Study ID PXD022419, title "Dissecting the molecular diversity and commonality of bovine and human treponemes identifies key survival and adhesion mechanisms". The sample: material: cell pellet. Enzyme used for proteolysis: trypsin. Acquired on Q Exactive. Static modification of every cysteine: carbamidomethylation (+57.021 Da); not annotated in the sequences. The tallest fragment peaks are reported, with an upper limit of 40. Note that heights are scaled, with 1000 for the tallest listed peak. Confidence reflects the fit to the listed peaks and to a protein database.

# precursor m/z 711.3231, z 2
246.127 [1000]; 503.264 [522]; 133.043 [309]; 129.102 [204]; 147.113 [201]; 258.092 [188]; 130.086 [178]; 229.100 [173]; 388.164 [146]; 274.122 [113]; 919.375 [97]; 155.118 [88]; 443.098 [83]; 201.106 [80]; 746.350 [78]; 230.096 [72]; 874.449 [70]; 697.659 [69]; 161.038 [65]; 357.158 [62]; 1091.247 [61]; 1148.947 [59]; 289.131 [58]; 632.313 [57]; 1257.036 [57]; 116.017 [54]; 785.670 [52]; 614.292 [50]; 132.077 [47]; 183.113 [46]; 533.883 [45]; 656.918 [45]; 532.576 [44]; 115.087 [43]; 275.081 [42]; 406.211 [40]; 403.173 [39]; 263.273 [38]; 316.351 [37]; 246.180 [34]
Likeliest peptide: CLNCKNEPCVK [almost certain]
Mods: only the fixed ones
Chemical formula: C56H96N18O19S3
Calculated mass: 1420.6261 Da
Share of listed intensity explained: 75%
Cleavages seen: 9 of 10
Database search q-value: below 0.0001
Measured neutral mass: 1420.632 Da
Order taken from the database: C1-L2
Explained peaks: 246.127 a2; 503.264 y4; 133.043 a1; 129.102 y1-H2O; 147.113 y1; 258.092 int. PC; 130.086 y1-NH3; 388.164 b3; 274.122 b2; 919.375 b7; 746.350 y6; 230.096 int. PC-CO; 874.449 y7; 357.158 int. PCV; 289.131 int. CK; 632.313 y5; 614.292 y5-H2O; 275.081 int. NC; 406.211 y3; 403.173 int. NCK; 246.180 y2